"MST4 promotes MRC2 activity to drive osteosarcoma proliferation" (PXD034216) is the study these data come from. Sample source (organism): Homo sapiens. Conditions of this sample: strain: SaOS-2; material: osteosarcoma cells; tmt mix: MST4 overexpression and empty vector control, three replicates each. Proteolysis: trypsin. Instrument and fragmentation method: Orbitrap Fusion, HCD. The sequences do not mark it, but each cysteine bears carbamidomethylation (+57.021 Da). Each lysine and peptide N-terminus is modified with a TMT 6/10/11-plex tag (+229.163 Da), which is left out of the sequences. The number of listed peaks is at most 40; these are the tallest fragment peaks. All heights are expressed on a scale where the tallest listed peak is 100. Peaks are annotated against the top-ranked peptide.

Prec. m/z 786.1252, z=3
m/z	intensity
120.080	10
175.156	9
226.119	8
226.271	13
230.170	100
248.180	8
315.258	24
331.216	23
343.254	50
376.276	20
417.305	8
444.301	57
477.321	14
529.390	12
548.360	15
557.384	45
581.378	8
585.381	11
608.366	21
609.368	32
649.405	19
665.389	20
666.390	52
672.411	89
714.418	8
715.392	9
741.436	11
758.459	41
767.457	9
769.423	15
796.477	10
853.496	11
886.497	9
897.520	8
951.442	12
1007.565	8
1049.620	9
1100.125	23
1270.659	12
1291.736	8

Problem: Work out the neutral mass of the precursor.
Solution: From (m/z − 1.00728) × 3 we get 2355.354 Da.

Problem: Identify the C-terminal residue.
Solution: Lysine [K].

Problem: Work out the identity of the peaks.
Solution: 230.170: tag ion, 343.254: b(1), 557.384: a(3), 315.258: a(1), 376.276: y(1), 649.405: y(4), 548.360: y(3), 477.321: y(2), 585.381: b(3), 853.496: b(5)-NH3, 796.477: y(5), 120.080: F immonium, 886.497: y(15)^2+, 1049.620: b(7)-NH3, 1291.736: b(10), 226.119: int. PAG, 897.520: y(6), 1007.565: y(17)^2+, 714.418: b(4)

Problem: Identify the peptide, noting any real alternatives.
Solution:
1. LLEERPVPAGPATFTATK | confident, 99%